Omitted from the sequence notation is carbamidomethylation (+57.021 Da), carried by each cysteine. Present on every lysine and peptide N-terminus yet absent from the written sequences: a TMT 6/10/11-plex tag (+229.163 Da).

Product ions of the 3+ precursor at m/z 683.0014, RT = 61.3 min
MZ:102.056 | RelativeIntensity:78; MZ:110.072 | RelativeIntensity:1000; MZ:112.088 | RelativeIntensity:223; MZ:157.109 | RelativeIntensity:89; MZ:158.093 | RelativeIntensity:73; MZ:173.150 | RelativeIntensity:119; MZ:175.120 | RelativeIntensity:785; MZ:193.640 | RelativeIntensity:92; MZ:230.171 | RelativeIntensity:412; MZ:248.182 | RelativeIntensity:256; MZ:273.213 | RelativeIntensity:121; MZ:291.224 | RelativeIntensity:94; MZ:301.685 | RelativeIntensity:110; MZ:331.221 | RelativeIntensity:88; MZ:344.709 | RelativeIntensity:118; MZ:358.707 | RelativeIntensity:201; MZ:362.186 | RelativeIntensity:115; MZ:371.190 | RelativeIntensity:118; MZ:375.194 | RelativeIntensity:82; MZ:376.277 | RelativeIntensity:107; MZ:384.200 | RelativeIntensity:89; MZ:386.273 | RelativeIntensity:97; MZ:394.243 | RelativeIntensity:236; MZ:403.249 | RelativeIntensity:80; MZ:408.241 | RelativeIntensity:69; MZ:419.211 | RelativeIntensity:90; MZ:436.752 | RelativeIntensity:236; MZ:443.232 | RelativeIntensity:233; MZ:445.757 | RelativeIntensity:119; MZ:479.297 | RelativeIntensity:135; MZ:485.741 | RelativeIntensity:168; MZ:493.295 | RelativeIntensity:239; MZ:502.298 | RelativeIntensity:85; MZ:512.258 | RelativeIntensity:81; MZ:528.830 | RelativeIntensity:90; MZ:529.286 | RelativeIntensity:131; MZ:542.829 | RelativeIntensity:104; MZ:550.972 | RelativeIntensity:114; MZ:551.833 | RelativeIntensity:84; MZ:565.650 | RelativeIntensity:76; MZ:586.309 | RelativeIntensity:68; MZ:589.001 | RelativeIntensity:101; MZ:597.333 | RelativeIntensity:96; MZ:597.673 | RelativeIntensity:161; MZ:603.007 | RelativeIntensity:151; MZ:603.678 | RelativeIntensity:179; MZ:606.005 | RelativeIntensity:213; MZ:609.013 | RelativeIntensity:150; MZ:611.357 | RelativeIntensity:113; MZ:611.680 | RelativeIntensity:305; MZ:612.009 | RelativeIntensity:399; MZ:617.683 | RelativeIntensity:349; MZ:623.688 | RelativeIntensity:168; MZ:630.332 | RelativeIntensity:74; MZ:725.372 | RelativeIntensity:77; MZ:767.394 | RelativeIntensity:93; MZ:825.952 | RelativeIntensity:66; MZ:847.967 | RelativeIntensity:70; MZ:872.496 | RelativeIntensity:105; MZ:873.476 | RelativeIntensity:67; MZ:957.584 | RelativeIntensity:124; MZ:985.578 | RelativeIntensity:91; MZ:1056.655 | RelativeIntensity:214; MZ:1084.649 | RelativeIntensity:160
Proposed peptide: RFS(ph)NVGLVHTS(ph)ERR, 0.90; or RFS(ph)NVGLVHT(ph)SERR, 0.10
Localization is not certain.
Theoretical neutral mass: 2045.9764 Da; Bond coverage: 4 of 13; Protein match: SRC kinase signaling inhibitor 1 (Srcin1, Q9QWI6); Measured neutral mass: 2045.982 Da; Residues whose order the peaks leave open: F2-G6, L7-E12
Ion assignments (best match):
102.06: Imm-E
110.07: Imm-H
112.09: Imm-R-17
157.11: y1-18
158.09: y1-17
175.12: y1
193.64: b1(2+)
230.17: intact tag
301.69: b3-98(2+)
331.22: y2
358.71: b4-98(2+)
384.20: y6-98(2+)
386.27: b1
408.24: b5-98(2+)
436.75: b6-98(2+)
485.74: b6(2+)
493.30: b7-98(2+)
529.29: y4-98
542.83: b8-98(2+)
611.36: b9-98(2+)
630.33: y5-98
767.39: y6-98
872.50: b6-98
985.58: b7-98
1084.65: b8-98

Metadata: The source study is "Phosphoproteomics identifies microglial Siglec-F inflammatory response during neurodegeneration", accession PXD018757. Sample origin: Mus musculus. Experimental condition: method: TMT labelled, phosphopeptide enrichment, LC-MS/MS. Protease used: trypsin. Spectra were acquired by HCD fragmentation.